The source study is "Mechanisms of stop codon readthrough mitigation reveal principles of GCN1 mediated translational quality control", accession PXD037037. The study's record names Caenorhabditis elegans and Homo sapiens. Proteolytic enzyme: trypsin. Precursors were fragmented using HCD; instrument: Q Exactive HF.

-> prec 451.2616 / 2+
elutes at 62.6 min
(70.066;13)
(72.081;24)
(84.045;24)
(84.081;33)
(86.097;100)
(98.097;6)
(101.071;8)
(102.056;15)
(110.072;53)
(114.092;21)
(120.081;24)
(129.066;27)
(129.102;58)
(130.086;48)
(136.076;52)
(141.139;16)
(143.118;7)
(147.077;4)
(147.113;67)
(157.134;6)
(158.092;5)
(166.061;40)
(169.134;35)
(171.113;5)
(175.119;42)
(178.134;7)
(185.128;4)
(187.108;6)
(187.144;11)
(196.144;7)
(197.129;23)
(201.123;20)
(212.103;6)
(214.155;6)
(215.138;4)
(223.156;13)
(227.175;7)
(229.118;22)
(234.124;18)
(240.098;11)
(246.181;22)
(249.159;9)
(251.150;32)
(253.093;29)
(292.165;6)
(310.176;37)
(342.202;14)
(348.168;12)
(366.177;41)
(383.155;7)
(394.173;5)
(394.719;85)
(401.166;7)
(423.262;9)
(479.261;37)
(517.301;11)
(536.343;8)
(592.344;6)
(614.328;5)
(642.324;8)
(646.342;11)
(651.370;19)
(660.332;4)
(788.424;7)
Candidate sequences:
1. IHDLLYK 0.99
Molecular formula: C43H68N10O11
Organism: Caenorhabditis elegans
Neutral mass: 900.509 Da
Peptide ends: one end was not made by the enzyme
Stretches of unproven order: none
Peak annotations: 86.097 [immonium L/I], 394.719 [y6++], 147.113 [y1], 129.102 [y1-H2O], 110.072 [immonium H], 136.076 [immonium Y], 130.086 [y1-NH3], 366.177 [b3], 479.261 [b4], 310.176 [y2], 84.081 [immonium K-NH3], 251.150 [b2], 253.093 [internal HD], 229.118 [internal DL], 201.123 [internal DL-CO], 651.370 [y5], 342.202 [internal DLL], 223.156 [a2], 348.168 [b3-H2O], 423.262 [y3], 536.343 [y4], 227.175 [internal LL], 788.424 [y6], 592.344 [b5], 292.165 [y2-H2O]